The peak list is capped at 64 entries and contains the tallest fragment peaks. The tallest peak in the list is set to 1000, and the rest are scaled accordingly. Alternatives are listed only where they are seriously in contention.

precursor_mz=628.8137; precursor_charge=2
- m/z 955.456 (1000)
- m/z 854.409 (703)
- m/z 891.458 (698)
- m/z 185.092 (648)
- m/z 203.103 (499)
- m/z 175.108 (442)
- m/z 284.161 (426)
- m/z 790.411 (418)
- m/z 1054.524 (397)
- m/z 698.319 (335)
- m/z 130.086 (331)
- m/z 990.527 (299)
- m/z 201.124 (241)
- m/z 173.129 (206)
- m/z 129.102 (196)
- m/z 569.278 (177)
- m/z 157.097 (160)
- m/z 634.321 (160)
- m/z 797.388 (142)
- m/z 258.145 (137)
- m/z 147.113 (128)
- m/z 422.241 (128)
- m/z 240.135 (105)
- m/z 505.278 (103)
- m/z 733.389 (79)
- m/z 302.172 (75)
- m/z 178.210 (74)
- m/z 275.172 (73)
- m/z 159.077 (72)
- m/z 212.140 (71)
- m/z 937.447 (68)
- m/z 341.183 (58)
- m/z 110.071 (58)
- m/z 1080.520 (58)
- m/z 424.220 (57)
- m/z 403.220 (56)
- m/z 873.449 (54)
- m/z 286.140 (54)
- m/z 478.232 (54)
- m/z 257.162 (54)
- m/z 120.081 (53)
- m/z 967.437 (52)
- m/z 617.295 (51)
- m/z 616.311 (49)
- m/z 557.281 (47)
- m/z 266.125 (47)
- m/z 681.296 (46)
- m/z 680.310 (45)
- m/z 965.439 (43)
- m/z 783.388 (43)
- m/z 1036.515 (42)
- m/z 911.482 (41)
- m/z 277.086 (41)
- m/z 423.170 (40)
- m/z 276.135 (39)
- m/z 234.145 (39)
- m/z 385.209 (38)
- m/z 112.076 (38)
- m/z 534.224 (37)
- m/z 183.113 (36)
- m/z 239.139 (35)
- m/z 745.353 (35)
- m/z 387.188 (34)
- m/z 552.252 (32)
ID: TTVTGVEM[Oxidation]FQK
Conf.: secure, 99%
PTMs: oxidation on M8
Molecular formula: C54H89N13O19S
Cleavages seen: 9 of 10
Order not fixed by the main ion series: none
Fragment annotation:
- m/z 955.456 (1000) (y8)
- m/z 854.409 (703) (y7)
- m/z 891.458 (698) (y8-CH4SO)
- m/z 185.092 (648) (b2-H2O)
- m/z 203.103 (499) (b2)
- m/z 175.108 (442) (a2)
- m/z 284.161 (426) (b3-H2O)
- m/z 790.411 (418) (y7-CH4SO)
- m/z 1054.524 (397) (y9)
- m/z 698.319 (335) (y5)
- m/z 130.086 (331) (y1-NH3)
- m/z 990.527 (299) (y9-CH4SO)
- m/z 201.124 (241) (int(TV))
- m/z 173.129 (206) (int(TV-CO))
- m/z 129.102 (196) (y1-H2O)
- m/z 569.278 (177) (y4)
- m/z 157.097 (160) (int(GV))
- m/z 634.321 (160) (y5-CH4SO)
- m/z 797.388 (142) (y6)
- m/z 258.145 (137) (y2-NH3)
- m/z 147.113 (128) (y1)
- m/z 422.241 (128) (y3)
- m/z 240.135 (105) (unknown)
- m/z 505.278 (103) (y4-CH4SO)
- m/z 733.389 (79) (y6-CH4SO)
- m/z 302.172 (75) (b3)
- m/z 178.210 (74) (unknown)
- m/z 275.172 (73) (y2)
- m/z 159.077 (72) (int(TG))
- m/z 212.140 (71) (unknown)
- m/z 937.447 (68) (y8-H2O)
- m/z 341.183 (58) (unknown)
- m/z 110.071 (58) (unknown)
- m/z 1080.520 (58) (unknown)
- m/z 424.220 (57) (unknown)
- m/z 403.220 (56) (b4)
- m/z 873.449 (54) (unknown)
- m/z 286.140 (54) (int(GVE))
- m/z 478.232 (54) (y8 2+)
- m/z 257.162 (54) (y2-H2O)
- m/z 120.081 (53) (imm F)
- m/z 967.437 (52) (unknown)
- m/z 617.295 (51) (unknown)
- m/z 616.311 (49) (unknown)
- m/z 557.281 (47) (unknown)
- m/z 266.125 (47) (unknown)
- m/z 681.296 (46) (y5-NH3)
- m/z 680.310 (45) (y5-H2O)
- m/z 965.439 (43) (unknown)
- m/z 783.388 (43) (unknown)
- m/z 1036.515 (42) (y9-H2O)
- m/z 911.482 (41) (unknown)
- m/z 277.086 (41) (int(EM[Oxidation]))
- m/z 423.170 (40) (int(M[Oxidation]FQ))
- m/z 276.135 (39) (int(FQ))
- m/z 234.145 (39) (unknown)
- m/z 385.209 (38) (b4-H2O)
- m/z 112.076 (38) (unknown)
- m/z 534.224 (37) (unknown)
- m/z 183.113 (36) (int(TV-H2O))
- m/z 239.139 (35) (unknown)
- m/z 745.353 (35) (unknown)
- m/z 387.188 (34) (int(TGVE))
- m/z 552.252 (32) (y4-NH3)

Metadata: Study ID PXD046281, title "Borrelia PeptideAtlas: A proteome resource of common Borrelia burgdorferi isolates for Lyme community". The sample derives from Borreliella burgdorferi. Conditions of this sample: run type: fraction series; strain: B31-5A4; extract: total proteome, high pH reversed-phase fractionation; fraction: fraction 3.